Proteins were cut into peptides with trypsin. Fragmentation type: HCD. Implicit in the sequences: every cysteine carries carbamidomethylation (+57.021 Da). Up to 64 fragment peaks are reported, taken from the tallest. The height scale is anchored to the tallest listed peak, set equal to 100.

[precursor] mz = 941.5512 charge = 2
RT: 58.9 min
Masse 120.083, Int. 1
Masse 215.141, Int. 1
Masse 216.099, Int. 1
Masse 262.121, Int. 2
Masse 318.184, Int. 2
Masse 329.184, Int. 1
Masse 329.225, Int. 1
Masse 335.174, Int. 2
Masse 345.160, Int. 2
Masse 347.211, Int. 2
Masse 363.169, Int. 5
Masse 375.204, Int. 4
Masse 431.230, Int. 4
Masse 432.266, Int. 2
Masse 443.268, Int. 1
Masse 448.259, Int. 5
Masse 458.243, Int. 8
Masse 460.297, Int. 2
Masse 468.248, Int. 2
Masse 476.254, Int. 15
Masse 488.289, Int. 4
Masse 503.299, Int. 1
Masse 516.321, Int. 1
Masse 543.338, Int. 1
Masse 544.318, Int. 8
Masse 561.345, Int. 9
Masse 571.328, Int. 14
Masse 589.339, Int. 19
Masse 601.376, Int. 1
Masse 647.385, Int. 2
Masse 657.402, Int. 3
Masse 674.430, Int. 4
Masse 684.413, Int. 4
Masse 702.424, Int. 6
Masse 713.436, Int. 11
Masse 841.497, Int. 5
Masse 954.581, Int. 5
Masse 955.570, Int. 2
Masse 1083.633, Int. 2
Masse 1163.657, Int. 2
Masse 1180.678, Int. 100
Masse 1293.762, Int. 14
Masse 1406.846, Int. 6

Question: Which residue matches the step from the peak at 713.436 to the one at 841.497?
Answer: Here the gap is 128.061, a match for glutamine (Q) with its residue mass of 128.059.

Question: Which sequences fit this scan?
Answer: ITGGFLLPELQPLAGSLR, 99%

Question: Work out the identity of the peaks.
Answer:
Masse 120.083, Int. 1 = imm(F)
Masse 215.141, Int. 1 = b2
Masse 216.099, Int. 1 = internal TGG
Masse 262.121, Int. 2 = internal GGF
Masse 318.184, Int. 2 = internal GFL
Masse 329.184, Int. 1 = b4
Masse 329.225, Int. 1 = ?
Masse 335.174, Int. 2 = ?
Masse 345.160, Int. 2 = ?
Masse 347.211, Int. 2 = ?
Masse 363.169, Int. 5 = internal TGGF
Masse 375.204, Int. 4 = internal GGFL
Masse 431.230, Int. 4 = ?
Masse 432.266, Int. 2 = ?
Masse 443.268, Int. 1 = ?
Masse 448.259, Int. 5 = a5
Masse 458.243, Int. 8 = b5-H2O
Masse 460.297, Int. 2 = ?
Masse 468.248, Int. 2 = internal PELQ
Masse 476.254, Int. 15 = b5
Masse 488.289, Int. 4 = ?
Masse 503.299, Int. 1 = y5
Masse 516.321, Int. 1 = ?
Masse 543.338, Int. 1 = ?
Masse 544.318, Int. 8 = ?
Masse 561.345, Int. 9 = a6
Masse 571.328, Int. 14 = b6-H2O
Masse 589.339, Int. 19 = b6
Masse 601.376, Int. 1 = ?
Masse 647.385, Int. 2 = y12++
Masse 657.402, Int. 3 = ?
Masse 674.430, Int. 4 = a7
Masse 684.413, Int. 4 = b7-H2O
Masse 702.424, Int. 6 = b7
Masse 713.436, Int. 11 = y7
Masse 841.497, Int. 5 = y8
Masse 954.581, Int. 5 = y9
Masse 955.570, Int. 2 = ?
Masse 1083.633, Int. 2 = y10
Masse 1163.657, Int. 2 = y11-NH3
Masse 1180.678, Int. 100 = y11
Masse 1293.762, Int. 14 = y12
Masse 1406.846, Int. 6 = y13

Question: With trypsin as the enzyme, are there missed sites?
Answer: The peptide contains none.

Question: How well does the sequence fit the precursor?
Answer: Compared with the calculated m/z (941.5435), the error amounts to +8.2 ppm.